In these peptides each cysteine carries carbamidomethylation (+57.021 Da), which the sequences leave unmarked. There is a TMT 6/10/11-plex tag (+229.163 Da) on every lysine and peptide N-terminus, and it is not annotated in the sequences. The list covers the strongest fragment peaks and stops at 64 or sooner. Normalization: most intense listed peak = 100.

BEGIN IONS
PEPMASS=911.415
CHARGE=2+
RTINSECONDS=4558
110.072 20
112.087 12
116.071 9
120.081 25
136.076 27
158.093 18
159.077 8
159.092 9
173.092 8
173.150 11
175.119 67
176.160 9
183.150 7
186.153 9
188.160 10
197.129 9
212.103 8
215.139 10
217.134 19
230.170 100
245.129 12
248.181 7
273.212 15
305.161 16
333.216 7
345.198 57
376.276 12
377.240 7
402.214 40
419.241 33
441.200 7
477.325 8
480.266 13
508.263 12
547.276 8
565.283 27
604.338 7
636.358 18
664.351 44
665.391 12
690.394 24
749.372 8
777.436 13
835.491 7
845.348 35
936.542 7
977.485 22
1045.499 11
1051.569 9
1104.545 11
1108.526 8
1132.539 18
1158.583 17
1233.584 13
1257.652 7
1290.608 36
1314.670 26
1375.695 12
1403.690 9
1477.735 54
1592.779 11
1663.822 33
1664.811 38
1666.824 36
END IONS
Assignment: MGETTIDMMYGGMR
Estimated probability: 90%
Calculated monoisotopic mass: 1820.8132 Da | Share of listed intensity explained: 26% | Bonds covered: 5 of 13 | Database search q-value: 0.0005
Peak labels: imm. R-NH3 = 112.087, imm. Y = 136.076, y1-NH3 = 158.093, y1 = 175.119, cleaved tag = 230.170, a1 = 333.216, b3 = 547.276, b5 = 749.372, y7 = 845.348, b7 = 977.485, b8 = 1108.526

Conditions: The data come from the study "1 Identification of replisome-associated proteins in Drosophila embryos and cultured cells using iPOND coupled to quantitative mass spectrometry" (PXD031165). Sample: Drosophila melanogaster. Protease for the digest: trypsin. Note that fragmentation was by HCD.